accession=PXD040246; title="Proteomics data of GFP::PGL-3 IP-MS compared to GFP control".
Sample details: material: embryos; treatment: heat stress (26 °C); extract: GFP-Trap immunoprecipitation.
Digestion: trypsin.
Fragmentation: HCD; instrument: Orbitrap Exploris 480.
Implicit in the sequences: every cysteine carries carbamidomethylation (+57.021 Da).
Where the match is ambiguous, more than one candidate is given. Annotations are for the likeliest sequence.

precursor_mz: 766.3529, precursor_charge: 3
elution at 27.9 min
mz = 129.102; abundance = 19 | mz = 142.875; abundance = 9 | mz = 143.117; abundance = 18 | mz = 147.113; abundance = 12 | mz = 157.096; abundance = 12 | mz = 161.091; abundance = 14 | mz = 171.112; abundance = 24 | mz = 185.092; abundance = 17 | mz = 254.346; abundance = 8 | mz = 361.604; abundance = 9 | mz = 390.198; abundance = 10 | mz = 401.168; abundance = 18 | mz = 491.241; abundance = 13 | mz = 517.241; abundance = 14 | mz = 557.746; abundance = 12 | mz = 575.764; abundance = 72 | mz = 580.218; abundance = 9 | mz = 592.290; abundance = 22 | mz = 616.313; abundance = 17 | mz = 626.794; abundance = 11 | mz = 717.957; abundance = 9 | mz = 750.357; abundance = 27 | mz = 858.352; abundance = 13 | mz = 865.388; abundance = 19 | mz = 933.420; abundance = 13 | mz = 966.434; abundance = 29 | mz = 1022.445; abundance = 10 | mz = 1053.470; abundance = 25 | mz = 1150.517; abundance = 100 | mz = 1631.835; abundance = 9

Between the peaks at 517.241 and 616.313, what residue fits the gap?
The peaks are 99.072 apart, matching valine (V) with residue mass 99.068.

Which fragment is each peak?
1150.52 (y11), 575.76 (y11(2+)), 966.43 (y9), 750.36 (y7), 1053.47 (y10), 171.11 (b2), 592.29 (y5), 865.39 (y8), 129.10 (y1-H2O), 401.17 (int PSTD), 143.12 (a2), 185.09 (int PS), 616.31 (b6), 517.24 (b5), 491.24 (y4), 147.11 (y1), 157.10 (int PS-CO), 390.20 (y3)

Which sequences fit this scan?
VAMTNVAEETTPSTDSATTNEK
Confidence: very high, 99%

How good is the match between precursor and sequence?
The computed m/z is 766.3532; the error is therefore -0.3 ppm.